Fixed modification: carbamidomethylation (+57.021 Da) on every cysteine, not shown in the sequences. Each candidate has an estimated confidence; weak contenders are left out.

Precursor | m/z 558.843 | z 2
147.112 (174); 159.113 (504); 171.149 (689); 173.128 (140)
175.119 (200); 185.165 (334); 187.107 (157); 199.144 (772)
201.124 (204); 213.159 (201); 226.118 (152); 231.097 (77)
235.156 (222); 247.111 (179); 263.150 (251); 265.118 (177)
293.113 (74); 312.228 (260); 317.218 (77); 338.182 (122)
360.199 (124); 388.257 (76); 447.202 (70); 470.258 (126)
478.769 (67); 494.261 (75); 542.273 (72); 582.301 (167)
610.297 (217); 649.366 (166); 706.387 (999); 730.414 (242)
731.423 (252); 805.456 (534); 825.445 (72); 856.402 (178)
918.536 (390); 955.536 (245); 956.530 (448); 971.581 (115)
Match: VVIVGGGFAGLK (0.70); alternatively VVIVGGGFAGIK (0.25)
These differ only by I and L, which have the same mass.
Fragment matches for the first candidate:
147.112 y1
317.218 y3
388.257 y4
649.366 y7
706.387 y8
805.456 y9
918.536 y10
199.144 b2
312.228 b3
171.149 a2
185.165 internal-VI-CO
213.159 internal-VI

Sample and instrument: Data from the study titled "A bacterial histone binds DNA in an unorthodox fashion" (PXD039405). Conditions of this sample: organism: Bdellovibrio bacteriovorus; material: cells; extract: whole cell extract; method: Q Exactive, HCD, 120 min gradient. Protein cleavage by trypsin. Fragmentation by HCD.